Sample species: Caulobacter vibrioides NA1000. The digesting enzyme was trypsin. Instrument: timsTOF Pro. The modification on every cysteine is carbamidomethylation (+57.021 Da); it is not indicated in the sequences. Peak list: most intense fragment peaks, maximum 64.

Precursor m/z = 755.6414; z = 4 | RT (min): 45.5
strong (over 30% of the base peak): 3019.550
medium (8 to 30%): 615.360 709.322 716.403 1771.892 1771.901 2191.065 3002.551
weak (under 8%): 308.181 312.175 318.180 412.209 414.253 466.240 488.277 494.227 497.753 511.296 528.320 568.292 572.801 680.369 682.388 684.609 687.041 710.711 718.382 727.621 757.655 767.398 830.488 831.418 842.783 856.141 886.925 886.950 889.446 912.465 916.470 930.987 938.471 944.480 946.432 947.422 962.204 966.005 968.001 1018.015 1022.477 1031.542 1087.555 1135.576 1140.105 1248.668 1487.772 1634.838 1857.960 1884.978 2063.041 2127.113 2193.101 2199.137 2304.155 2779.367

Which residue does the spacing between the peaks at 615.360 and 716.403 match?
The gap equals 101.043 and corresponds to threonine (T), which has a residue mass of 101.048.

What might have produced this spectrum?
IGDHATNIAEIIHFELTGEELTSQRPK
Assignment confidence: 0.99

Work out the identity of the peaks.
y4 528.320
y5 615.360
y5^2+ 308.181
y6 716.403
y9 1087.555
y10^2+ 572.801
y13 1487.772
y14 1634.838
y15 1771.901
y16 1884.978
y18 2127.113
y22^3+ 842.783
b5 494.227
b7 709.322
b10 1022.477
b11 1135.576
b11^2+ 568.292
b12 1248.668
b15^2+ 831.418
b17^2+ 938.471
b20 2191.065
b21 2304.155
y4-17 511.296
b17-18 1857.960
a5 466.240
precursor 3019.550

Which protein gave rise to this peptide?
Phosphate-specific transport system accessory protein PhoU homolog (phoU, B8GYG5), residues 198 to 224.